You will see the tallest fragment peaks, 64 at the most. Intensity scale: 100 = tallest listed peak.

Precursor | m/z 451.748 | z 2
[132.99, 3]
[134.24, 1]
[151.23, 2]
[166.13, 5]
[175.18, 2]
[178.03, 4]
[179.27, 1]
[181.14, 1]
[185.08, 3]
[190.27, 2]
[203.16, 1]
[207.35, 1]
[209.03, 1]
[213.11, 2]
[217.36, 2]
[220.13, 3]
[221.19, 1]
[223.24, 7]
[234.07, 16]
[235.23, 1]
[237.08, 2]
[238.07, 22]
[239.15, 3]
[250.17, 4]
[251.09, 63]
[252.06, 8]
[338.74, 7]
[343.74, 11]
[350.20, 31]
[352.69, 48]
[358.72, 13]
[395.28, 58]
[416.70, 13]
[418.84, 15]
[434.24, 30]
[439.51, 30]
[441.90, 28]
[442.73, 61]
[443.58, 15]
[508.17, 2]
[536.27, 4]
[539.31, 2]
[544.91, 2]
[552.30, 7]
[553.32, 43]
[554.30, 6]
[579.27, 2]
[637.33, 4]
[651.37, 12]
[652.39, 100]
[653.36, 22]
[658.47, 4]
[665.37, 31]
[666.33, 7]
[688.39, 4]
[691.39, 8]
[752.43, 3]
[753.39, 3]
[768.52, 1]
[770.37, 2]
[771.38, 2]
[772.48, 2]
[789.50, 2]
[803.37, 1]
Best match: LHVGEESK(+4.03) [99%]
Modifications: a SILAC label on K8 | Theoretical neutral mass: 901.4807 Da | Explained intensity: 58% | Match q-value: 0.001 | Organism: Homo sapiens | Order not shown by the fragments: G4-E6
Annotation: y2-H2O = 220.13; a2 = 223.24; y2 = 238.07; b2 = 251.09; b3 = 350.20; y7^2 = 395.28; precursor-H2O^2 = 442.73; y5 = 553.32; y5 13C = 554.30; a6 = 637.33; y6 = 652.39; y6 13C = 653.36; b6 = 665.37; b6 13C = 666.33; b7 = 752.43; y7-H2O = 771.38

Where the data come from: Species sampled: Homo sapiens. The sample: strain: Flp-In T-REx 293; material: cells; time: 3 h induction. Protein digestion was performed with trypsin. The instrument was LTQ Orbitrap Elite. Fragment m/z values are accurate only to about 0.5.